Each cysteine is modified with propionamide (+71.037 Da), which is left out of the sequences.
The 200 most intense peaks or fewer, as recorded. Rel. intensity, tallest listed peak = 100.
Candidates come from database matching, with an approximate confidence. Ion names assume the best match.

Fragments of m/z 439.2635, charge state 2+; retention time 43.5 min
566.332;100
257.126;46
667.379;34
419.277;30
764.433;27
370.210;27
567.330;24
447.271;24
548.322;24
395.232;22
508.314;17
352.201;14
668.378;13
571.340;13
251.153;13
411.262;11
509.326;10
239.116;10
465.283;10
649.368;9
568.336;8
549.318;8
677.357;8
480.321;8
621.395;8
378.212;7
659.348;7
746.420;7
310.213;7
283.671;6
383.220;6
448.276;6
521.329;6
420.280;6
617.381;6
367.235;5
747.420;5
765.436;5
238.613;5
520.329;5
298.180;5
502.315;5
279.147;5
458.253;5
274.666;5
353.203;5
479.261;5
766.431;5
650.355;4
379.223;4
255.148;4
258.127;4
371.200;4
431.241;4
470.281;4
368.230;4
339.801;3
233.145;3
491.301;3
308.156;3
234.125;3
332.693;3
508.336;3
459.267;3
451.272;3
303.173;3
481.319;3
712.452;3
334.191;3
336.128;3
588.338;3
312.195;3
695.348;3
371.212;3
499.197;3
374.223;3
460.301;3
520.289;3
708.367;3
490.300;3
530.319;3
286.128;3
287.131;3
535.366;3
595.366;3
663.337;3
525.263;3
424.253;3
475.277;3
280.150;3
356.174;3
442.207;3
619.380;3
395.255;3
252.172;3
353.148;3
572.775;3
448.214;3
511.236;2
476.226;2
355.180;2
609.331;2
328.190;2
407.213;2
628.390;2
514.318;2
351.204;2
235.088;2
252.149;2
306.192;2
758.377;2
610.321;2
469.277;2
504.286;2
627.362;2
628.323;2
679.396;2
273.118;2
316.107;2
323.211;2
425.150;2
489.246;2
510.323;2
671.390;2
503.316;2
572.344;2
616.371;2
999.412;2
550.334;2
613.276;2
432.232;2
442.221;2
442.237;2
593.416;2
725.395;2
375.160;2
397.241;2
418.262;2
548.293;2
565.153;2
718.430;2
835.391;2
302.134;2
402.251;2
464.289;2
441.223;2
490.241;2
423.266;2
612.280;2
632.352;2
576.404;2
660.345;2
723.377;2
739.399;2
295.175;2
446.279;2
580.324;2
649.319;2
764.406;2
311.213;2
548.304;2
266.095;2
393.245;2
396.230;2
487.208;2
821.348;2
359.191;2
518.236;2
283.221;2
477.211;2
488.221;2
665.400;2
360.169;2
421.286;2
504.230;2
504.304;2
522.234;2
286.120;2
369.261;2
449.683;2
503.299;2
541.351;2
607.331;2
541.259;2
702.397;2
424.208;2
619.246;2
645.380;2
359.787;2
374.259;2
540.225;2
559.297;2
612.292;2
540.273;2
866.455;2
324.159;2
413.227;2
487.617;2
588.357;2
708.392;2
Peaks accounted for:
- 239.116: y2-H2O
- 251.153: int(IH)
- 257.126: y2
- 258.127: y2 M+1
- 274.666: y5-H2O 2+
- 283.671: y5 2+
- 310.213: int(PVI)
- 312.195: b3
- 334.191: y6 2+
- 352.201: y3-H2O
- 353.203: y3-H2O M+1
- 370.210: y3
- 371.212: y3 M+1
- 395.232: int(PTPV)
- 411.262: int(TPVI)
- 447.271: int(PVIH)
- 448.276: int(PVIH) M+1
- 451.272: y4-H2O
- 469.277: y4
- 480.321: a5
- 490.300: b5-H2O
- 508.314: b5
- 548.322: y5-H2O
- 566.332: y5
- 567.330: y5 M+1
- 568.336: y5 M+2
- 621.395: b6
- 649.368: y6-H2O
- 667.379: y6
- 668.378: y6 M+1
- 746.420: y7-H2O
- 747.420: y7-H2O M+1
- 764.433: y7
- 765.436: y7 M+1
Proposed peptide: IPTPVIHT
Posterior probability: 0.99
PTMs: none | Elemental formula: C41H68N10O11 | Calculated monoisotopic mass: 876.5069 Da | Matched intensity: 51% | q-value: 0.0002 | Precursor neutral mass: 876.512 Da | Specificity: one end was not made by the enzyme | Residues the ladder does not order: H7-T8

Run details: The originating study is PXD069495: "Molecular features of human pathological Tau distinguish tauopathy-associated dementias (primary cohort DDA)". Sample origin: Homo sapiens. The sample: material: cerebral cortex; clinical group: Alzheimer disease; extract: sarkosyl-insoluble fraction. The protease used was trypsin. Source instrument: timsTOF Pro.